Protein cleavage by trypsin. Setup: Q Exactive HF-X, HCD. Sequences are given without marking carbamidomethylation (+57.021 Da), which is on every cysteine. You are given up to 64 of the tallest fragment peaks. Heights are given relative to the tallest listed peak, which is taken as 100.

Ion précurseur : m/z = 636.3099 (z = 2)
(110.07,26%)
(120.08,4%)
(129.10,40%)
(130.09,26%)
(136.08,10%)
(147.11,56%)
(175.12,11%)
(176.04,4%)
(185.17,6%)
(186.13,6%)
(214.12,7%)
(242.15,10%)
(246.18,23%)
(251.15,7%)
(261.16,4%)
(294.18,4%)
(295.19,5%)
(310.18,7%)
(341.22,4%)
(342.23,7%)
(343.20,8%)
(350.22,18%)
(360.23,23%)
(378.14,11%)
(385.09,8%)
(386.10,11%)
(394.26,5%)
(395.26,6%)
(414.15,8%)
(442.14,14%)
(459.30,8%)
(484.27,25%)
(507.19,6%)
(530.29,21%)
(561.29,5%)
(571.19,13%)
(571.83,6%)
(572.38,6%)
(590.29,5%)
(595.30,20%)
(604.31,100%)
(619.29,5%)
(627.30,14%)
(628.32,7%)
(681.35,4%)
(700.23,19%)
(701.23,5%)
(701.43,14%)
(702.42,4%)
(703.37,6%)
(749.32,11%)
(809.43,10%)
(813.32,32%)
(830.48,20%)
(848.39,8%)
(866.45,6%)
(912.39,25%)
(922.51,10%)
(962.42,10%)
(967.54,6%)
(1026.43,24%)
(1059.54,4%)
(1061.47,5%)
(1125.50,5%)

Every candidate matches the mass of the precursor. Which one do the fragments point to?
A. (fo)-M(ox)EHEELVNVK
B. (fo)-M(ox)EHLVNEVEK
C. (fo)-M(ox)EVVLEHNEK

The answer is (fo)-M(ox)EHEELVNVK, option A. Matched b and y ions per candidate: 17 for A, 7 for B and 5 for C.

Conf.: 0.90
Peak annotations: 604.31 is precursor-CH4SO 2+ | 147.11 is y1 | 129.10 is y1-H2O | 813.32 is b6 | 110.07 is imm. H | 130.09 is y1-NH3 | 484.27 is y8 2+ | 912.39 is b7 | 1026.43 is b8 | 246.18 is y2 | 360.23 is y3 | 830.48 is y7 | 700.23 is b5 | 701.43 is y6 | 627.30 is precursor-H2O 2+ | 442.14 is b3 | 571.19 is b4 | 378.14 is b3-CH4SO | 749.32 is b6-CH4SO | 848.39 is b7-CH4SO | 414.15 is a3 | 459.30 is y4 | 214.12 is int VN | 186.13 is int VN-CO | 967.54 is y8 | 572.38 is y5 | 1125.50 is b9 | 176.04 is b1